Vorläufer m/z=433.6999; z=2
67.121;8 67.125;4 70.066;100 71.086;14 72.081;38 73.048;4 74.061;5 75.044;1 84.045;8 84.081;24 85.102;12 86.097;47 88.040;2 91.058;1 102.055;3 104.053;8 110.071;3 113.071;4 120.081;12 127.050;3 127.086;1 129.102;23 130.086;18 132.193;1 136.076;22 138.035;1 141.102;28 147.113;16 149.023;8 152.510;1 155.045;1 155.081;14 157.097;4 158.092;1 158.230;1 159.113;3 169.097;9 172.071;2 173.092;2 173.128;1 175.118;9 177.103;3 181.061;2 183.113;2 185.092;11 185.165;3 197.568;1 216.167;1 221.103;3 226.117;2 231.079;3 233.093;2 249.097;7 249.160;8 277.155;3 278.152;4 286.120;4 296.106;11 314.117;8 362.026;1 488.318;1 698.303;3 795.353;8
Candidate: APGMTMMK
ID confidence: 98%
Next best: n/a
Modified residues: none
Elemental formula: C35H63N9O10S3
Precursor mass error: -0.9 ppm
Backbone bonds with an ion: 5 of 7
From protein: Quinol oxidase subunit 1 (qoxB, A0A0B6AC39)
Residues: 211-218
Species: Priestia megaterium
Stretches of unproven order: M4-M6
Assignments: 70.066 -> immonium P, 74.061 -> immonium T, 84.081 -> immonium K-NH3, 104.053 -> immonium M, 129.102 -> y1-H2O+, 130.086 -> y1-NH3+, 141.102 -> a2+, 147.113 -> y1+, 169.097 -> b2+, 226.117 -> b3+, 278.152 -> y2+, 286.120 -> internal PGM, 698.303 -> y6+, 795.353 -> y7+

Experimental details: The analysed material came from Priestia megaterium NBRC 15308 = ATCC 14581. The sample: strain: NBRC 15308 (ATCC 14581). Enzyme: trypsin. Data were collected on Q Exactive.